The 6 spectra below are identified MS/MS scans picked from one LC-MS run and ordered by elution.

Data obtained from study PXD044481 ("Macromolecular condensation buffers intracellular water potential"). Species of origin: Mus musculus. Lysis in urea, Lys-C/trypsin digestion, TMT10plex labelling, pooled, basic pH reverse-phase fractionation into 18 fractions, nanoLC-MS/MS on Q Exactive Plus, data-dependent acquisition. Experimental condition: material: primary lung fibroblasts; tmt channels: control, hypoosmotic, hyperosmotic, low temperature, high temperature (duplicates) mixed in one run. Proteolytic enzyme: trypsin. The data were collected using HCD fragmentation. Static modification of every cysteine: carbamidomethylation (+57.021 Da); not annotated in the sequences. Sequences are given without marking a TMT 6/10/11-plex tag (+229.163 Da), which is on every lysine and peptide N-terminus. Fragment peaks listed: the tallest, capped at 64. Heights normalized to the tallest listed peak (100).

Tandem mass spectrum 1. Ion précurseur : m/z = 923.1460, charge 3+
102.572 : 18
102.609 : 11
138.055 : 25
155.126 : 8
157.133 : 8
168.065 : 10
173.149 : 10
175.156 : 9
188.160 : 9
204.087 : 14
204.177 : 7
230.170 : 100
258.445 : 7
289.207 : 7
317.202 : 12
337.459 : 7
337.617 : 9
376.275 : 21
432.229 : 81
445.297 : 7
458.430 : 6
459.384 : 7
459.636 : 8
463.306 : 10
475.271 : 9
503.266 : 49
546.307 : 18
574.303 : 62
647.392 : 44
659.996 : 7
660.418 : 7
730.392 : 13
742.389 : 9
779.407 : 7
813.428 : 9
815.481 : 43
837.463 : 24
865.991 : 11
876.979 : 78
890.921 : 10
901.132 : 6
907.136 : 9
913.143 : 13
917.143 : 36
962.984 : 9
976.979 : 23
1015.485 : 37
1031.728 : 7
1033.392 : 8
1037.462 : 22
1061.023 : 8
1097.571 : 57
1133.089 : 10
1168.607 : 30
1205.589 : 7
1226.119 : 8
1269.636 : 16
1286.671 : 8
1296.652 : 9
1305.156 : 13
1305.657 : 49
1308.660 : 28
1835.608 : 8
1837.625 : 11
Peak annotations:
376.28	y1 +K
463.31	y2 +S
647.39	y4 +PS
815.48	y6 +PA
1308.66	y11
876.98	y13^2+ +SK
1097.57	y18^2+
1133.09	y19^2+ +A
1168.61	y20^2+ +A
779.41	y20^3+
1226.12	y21^2+ +D
317.20	b1 +S
432.23	b2 +D
503.27	b3 +A
574.30	b4 +A
742.39	b6 +PA
813.43	b7 +A
1015.49	b9 +SD
730.39	b11^2+ +SK
976.98	b16^2+
1061.02	b18^2+ +PA
445.30	y2-18
289.21	a1
475.27	a3
546.31	a4
917.14	precursor-18^3+
230.17	whole tag
Candidates, best first: {"SDAAPAASDSKPSSAEPAPSSK with a sodium ion in place of a proton (+21.982 Da); the site is not settled": "90%"}

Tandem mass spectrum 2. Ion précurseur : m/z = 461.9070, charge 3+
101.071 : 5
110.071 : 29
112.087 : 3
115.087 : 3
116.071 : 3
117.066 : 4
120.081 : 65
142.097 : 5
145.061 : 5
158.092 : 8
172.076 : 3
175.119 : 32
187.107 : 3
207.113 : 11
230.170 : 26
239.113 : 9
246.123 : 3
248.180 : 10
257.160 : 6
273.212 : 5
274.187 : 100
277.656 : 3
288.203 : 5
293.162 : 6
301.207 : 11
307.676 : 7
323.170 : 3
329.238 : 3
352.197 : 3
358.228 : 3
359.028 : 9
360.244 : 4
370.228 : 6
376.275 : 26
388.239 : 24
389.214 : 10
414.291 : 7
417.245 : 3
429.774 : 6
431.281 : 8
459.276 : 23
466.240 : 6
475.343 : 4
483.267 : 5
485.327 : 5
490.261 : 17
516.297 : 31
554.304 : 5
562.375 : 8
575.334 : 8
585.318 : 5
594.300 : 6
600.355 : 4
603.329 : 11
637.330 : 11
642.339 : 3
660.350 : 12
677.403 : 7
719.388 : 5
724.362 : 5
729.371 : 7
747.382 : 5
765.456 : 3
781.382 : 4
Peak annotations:
175.12	y1 +R
274.19	y2 +V
389.21	y3 +D
490.26	y4 +T
637.33	y5 +F
724.36	y6 +S
781.38	y7 +G
301.21	b1 +A
388.24	b2 +S
459.28	b3 +A
516.30	b4 +G
603.33	b5 +S
660.35	b6 +G
747.38	b7 +S
158.09	y1-17
257.16	y2-17
370.23	b2-18
585.32	b5-18
642.34	b6-18
729.37	b7-18
273.21	a1
360.24	a2
431.28	a3
575.33	a5
719.39	a7
117.07	internal GS-28
145.06	internal GS
112.09	imm(R-17)
120.08	imm(F)
230.17	whole tag
Candidates, best first: {"ASAGSGSFTDVR": "99%"}

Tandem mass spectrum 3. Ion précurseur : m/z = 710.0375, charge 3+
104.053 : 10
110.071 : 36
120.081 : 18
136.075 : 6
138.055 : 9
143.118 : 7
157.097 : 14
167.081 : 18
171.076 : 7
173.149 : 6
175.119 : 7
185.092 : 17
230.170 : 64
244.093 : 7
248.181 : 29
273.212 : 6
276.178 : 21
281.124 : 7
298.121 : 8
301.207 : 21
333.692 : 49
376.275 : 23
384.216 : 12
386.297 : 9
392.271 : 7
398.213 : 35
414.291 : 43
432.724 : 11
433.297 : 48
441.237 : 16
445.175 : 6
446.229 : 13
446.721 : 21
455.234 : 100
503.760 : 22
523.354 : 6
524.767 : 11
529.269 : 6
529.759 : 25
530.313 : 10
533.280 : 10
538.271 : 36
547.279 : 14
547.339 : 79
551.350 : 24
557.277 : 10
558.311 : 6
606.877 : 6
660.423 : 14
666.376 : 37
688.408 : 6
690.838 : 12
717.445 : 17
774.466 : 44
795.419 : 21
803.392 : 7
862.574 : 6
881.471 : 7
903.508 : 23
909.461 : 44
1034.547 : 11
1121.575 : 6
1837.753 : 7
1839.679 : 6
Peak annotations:
376.28	y1 +K
433.30	y2 +G
547.34	y3 +N
660.42	y4 +I
717.45	y5 +G
774.47	y6 +G
903.51	y7 +E
1034.55	y8 +M
1121.58	y9 +S
301.21	b1 +A
414.29	b2 +I
551.35	b3 +H
276.18	b3^2+
666.38	b4 +D
333.69	b4^2+
795.42	b5 +E
398.21	b5^2+
909.46	b6 +N
455.23	b6^2+
503.76	b7^2+ +P
547.28	b8^2+ +S
530.31	y3-17
446.23	b6-18^2+
446.72	b6-17^2+
538.27	b8-18^2+
273.21	a1
386.30	a2
523.35	a3
881.47	a6
157.10	internal PS-28
167.08	internal PS-18
185.09	internal PS
244.09	internal EN
445.18	internal PSME
104.05	imm(M)
110.07	imm(H)
230.17	whole tag
Candidates, best first: {"AIHDENPSMEGGINGK isolated at M+1": "99%"}

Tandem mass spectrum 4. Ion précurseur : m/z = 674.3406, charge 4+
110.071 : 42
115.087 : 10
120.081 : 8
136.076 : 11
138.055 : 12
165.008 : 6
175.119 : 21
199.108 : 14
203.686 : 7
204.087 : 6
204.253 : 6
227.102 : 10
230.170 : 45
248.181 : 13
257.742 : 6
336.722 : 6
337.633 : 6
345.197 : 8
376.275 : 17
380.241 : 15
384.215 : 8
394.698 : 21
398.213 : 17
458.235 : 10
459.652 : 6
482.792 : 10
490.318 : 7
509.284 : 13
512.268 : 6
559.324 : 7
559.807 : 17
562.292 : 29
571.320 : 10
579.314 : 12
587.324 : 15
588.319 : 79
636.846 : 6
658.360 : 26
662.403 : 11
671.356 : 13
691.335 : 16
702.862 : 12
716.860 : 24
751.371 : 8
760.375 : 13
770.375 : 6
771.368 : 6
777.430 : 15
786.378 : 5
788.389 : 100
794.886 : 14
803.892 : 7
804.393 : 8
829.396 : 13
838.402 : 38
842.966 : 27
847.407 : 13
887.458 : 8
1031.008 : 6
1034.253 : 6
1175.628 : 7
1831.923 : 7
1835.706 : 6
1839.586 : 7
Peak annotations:
175.12	y1 +R
562.29	y6
691.34	y7 +E
788.39	y8 +P
394.70	y8^2+
887.46	y9 +V
380.24	b3^2+ +KGD
509.28	b5^2+ +EE
559.81	b6^2+ +T
1175.63	b7 +G
588.32	b7^2+
636.85	b8^2+ +P
716.86	b9^2+ +C
760.38	b10^2+ +S
803.89	b11^2+ +S
847.41	b12^2+ +S
770.38	y8-18
771.37	y8-17
579.31	b7-18^2+
751.37	b10-18^2+
794.89	b11-18^2+
838.40	b12-18^2+
199.11	internal PE-28
227.10	internal PE
230.17	whole tag
804.39	b11^2+ isotope
Candidates, best first: {"KGDEETGPCSSSLVPEGTGATR isolated at M+1": "99%"}

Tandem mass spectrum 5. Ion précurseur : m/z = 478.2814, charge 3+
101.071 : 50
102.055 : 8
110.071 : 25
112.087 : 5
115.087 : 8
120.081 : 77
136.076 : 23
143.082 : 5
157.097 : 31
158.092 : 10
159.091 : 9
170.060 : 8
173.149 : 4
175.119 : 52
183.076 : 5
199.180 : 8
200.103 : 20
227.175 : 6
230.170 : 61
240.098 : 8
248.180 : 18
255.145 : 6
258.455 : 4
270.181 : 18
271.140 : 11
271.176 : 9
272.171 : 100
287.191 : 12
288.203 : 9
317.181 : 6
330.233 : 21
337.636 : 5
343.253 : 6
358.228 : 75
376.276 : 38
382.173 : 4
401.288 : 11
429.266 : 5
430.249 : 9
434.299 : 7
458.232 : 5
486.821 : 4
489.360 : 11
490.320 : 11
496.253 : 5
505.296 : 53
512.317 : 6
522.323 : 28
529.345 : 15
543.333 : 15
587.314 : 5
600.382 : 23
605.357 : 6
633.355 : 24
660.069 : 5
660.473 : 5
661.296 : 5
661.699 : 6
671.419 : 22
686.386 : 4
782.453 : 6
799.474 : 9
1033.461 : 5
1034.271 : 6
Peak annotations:
175.12	y1 +R
288.20	y2 +L
401.29	y3 +I
529.35	y4 +Q
600.38	y5 +A
671.42	y6 +A
799.47	y7 +Q
287.19	b1 +G
358.23	b2 +A
505.30	b3 +F
633.36	b4 +Q
158.09	y1-17
271.18	y2-17
512.32	y4-17
782.45	y7-17
330.23	a2
605.36	a4
115.09	internal AA-28
143.08	internal AA
199.18	internal IL-28
200.10	internal QA
227.18	internal IL
271.14	internal QAA
101.07	imm(Q)
112.09	imm(R-17)
120.08	imm(F)
230.17	whole tag
Candidates, best first: {"GAFQQAAQILR isolated at M+1": "99%"}

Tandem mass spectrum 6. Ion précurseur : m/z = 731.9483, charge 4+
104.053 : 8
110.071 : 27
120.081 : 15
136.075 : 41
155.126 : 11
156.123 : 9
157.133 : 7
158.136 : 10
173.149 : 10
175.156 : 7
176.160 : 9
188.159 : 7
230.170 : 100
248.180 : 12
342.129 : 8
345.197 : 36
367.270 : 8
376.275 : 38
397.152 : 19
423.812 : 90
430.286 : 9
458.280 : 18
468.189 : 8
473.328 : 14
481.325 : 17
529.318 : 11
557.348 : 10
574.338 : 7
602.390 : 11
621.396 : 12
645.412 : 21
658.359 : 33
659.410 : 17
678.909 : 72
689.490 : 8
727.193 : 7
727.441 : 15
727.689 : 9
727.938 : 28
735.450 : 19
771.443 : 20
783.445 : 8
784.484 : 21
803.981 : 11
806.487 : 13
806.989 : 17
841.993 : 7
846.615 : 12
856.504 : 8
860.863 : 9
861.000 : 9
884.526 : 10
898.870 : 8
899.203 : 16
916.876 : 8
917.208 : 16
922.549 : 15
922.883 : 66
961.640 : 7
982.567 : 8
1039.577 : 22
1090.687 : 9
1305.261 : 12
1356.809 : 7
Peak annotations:
376.28	y1 +K
367.27	y2^2+ +K
846.62	y3 +I
423.81	y3^2+
961.64	y4 +D
481.33	y4^2+
1090.69	y5 +E
602.39	y6^2+ +L
659.41	y7^2+ +N
727.94	y8^2+ +H
784.48	y9^2+ +I
841.99	y10^2+ +D
345.20	b1 +D
458.28	b2 +I
529.32	b3 +A
658.36	b4 +E
771.44	b5 +I
884.53	b6 +I
621.40	b7^2+ +K
1356.81	b8 +D
678.91	b8^2+
735.45	b9^2+ +I
803.98	b10^2+ +H
861.00	b11^2+ +N
574.34	b11^3+
1039.58	b14^2+ +LED
430.29	a2
727.19	precursor-18^4+
727.44	precursor-17^4+
110.07	imm(H)
230.17	whole tag
727.69	precursor-17^4+ isotope
Candidates, best first: {"DIAEIIKDIHNLEDIKK isolated at M+1": "99%"}